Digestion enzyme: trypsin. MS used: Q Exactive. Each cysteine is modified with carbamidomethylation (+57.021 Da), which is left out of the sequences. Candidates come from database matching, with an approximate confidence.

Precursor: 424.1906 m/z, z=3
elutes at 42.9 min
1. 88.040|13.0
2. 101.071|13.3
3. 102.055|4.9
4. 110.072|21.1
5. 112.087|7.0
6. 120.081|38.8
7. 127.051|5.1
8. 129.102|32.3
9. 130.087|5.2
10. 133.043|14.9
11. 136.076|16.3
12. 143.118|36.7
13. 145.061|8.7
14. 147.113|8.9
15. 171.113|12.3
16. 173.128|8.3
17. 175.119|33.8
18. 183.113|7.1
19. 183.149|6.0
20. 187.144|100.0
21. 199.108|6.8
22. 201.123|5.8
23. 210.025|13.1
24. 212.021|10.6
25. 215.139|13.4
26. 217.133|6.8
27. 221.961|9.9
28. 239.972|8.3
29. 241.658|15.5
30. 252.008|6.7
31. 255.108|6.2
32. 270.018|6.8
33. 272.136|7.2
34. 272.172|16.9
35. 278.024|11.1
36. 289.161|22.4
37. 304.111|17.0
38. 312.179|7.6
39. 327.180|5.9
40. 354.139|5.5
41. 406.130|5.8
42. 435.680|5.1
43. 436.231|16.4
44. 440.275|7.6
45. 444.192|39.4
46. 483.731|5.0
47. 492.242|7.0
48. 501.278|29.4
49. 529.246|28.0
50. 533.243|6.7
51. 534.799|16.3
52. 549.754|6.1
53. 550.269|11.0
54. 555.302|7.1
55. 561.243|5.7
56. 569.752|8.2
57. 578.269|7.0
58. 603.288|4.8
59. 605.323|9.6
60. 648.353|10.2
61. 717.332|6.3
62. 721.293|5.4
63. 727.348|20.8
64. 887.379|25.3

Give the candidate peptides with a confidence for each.
DGDRYNNFNR
Conf.: confident

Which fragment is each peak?
444.192 (b4), 120.081 (F immonium), 175.119 (y1), 289.161 (y2), 436.231 (y3), 136.076 (Y immonium), 88.040 (a1), 550.269 (y4), 145.061 (a2), 569.752 (y9-NH3++), 272.136 (y2-NH3), 578.269 (y9++), 492.242 (y7++), 112.087 (R-NH3 immonium), 533.243 (y4-NH3), 549.754 (y8++), 721.293 (b6), 483.731 (y7-NH3++)